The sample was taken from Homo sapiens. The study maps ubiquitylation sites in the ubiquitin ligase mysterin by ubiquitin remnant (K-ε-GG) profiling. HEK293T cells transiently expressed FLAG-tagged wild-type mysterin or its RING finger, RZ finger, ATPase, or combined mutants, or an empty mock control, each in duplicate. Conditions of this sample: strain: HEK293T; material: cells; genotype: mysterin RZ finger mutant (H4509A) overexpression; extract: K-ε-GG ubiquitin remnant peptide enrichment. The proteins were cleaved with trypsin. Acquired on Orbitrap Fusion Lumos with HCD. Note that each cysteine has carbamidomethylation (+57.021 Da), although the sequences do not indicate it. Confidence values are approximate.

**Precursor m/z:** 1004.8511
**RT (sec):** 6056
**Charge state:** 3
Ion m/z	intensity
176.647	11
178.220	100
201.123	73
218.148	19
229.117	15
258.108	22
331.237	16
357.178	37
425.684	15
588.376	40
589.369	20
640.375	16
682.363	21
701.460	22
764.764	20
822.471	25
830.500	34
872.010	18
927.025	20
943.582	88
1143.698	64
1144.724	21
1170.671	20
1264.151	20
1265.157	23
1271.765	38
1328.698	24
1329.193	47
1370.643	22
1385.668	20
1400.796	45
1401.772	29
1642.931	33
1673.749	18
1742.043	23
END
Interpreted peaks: 218.148 is y2 | 331.237 is y3 | 588.376 is y6 | 701.460 is y7 | 830.500 is y8 | 943.582 is y9 | 1143.698 is y11 | 1271.765 is y12 | 1400.796 is y13 | 1642.931 is y14 | 1264.151 is y22^2+ | 1328.698 is y23^2+ | 229.117 is b2 | 357.178 is b3 | 927.025 is y16-NH3^2+ | 201.123 is a2 | 258.108 is internal QE | 1329.193 is y23^2+ iso1
Top hit: DIQENDEEAVQVK[+114.0429]EQSILELGSLLAK (confidence 99%)
Formula: C128H214N34O49 | Calculated mass: 3011.5299 Da | Precursor error: +0.5 ppm | Precursor neutral mass: 3011.531 Da | Residues the ladder does not order: D1-I2, N5-V12, S16-I17, G21-L23, A25-K26